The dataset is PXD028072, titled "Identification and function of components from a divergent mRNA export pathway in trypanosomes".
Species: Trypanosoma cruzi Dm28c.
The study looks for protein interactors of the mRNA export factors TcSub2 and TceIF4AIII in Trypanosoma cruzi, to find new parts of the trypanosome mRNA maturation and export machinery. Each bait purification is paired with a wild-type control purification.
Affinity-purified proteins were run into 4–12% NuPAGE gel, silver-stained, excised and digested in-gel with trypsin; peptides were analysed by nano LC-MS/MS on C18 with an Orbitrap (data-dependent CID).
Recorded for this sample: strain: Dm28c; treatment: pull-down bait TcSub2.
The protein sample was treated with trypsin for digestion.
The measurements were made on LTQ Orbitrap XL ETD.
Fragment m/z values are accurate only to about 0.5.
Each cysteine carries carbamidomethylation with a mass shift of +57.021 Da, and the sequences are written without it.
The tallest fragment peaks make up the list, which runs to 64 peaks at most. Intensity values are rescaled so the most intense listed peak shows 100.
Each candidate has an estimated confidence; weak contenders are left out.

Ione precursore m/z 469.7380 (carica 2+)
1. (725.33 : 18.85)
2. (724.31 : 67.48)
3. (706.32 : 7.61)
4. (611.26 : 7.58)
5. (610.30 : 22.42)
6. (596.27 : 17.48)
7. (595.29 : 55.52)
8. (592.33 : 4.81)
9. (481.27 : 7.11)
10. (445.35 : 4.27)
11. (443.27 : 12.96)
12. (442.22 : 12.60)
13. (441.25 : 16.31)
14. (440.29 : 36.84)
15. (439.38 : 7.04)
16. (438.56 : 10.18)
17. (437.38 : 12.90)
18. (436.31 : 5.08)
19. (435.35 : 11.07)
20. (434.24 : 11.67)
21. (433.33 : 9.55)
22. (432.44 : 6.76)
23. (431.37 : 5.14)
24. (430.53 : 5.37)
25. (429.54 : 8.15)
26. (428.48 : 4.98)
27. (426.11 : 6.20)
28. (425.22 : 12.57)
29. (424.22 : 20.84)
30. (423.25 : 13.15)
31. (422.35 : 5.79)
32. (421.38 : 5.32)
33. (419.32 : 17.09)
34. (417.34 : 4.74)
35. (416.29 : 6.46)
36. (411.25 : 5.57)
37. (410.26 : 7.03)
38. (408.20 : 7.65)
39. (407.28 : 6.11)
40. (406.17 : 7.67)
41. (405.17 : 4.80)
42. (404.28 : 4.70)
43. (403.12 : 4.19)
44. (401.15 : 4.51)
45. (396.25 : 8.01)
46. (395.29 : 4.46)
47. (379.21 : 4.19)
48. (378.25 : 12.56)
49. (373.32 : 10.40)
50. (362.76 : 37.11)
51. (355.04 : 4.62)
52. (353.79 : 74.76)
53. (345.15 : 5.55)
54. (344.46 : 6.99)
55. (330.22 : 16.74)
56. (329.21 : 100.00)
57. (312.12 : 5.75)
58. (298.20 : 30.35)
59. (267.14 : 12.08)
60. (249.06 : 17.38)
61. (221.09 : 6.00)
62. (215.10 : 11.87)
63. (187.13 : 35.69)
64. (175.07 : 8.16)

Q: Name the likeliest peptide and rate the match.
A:
#1 TIEHEPGR: 99%

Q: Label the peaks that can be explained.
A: y(1) (175.07); a(2) (187.13); b(2) (215.10); y(5)++ (298.20); y(3)-NH3 (312.12); y(3) (329.21); y(6)++ (362.76); y(7)++ (419.32); b(4) (481.27); b(5)-H2O (592.33); y(5) (595.29); y(5) M+1 (596.27); b(5) (610.30); b(5) M+1 (611.26); y(6)-H2O (706.32); y(6) (724.31); y(6) M+1 (725.33)

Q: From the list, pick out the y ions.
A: y1, y3, y5, y6 and y7.

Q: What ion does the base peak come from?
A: The signal at m/z 329.21 is annotated y(3): the last 3 residues (PGR), charge 1+.

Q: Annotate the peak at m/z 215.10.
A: Identity of m/z 215.10: b(2) - the first 2 residues (TI), charge 1+.

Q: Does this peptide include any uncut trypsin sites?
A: The peptide contains none.